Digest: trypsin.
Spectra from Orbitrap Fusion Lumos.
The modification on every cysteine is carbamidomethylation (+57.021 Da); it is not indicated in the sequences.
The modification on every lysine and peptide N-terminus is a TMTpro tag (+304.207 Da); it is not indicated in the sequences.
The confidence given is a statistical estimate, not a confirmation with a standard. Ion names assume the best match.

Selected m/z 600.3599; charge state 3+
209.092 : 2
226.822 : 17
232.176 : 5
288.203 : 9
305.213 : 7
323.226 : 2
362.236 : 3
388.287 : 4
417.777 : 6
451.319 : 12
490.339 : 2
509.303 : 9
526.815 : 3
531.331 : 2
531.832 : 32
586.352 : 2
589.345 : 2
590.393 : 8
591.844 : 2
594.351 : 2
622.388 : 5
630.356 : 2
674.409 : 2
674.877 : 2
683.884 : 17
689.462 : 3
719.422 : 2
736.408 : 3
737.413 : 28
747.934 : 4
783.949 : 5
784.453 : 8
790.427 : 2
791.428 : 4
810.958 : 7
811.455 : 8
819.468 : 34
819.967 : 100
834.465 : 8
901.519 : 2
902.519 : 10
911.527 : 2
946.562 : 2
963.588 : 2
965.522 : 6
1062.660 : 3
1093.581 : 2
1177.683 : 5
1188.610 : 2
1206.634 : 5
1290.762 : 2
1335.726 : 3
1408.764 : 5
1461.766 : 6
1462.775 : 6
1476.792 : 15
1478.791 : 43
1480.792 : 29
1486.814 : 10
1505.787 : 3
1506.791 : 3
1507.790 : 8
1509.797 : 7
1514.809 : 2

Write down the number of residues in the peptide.
10 residues in total.

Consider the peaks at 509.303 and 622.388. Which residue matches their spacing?
They sit 113.085 apart, and that matches leucine or isoleucine (L/I) (residue mass 113.084).

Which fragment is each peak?
451.319 → y1
417.777 → y4++
963.588 → y5
1062.660 → y6
531.832 → y6++
1177.683 → y7
589.345 → y7++
1290.762 → y8
719.422 → y9++
362.236 → b1
509.303 → b2
622.388 → b3
737.413 → b4
965.522 → b6
1093.581 → b7
674.877 → b9++
590.393 → y2-NH3
689.462 → y3-NH3
946.562 → y5-NH3
594.351 → precursor-H2O+++
305.213 → cleaved tag

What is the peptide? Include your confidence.
* GFIDVEQVRK [confident, 99%]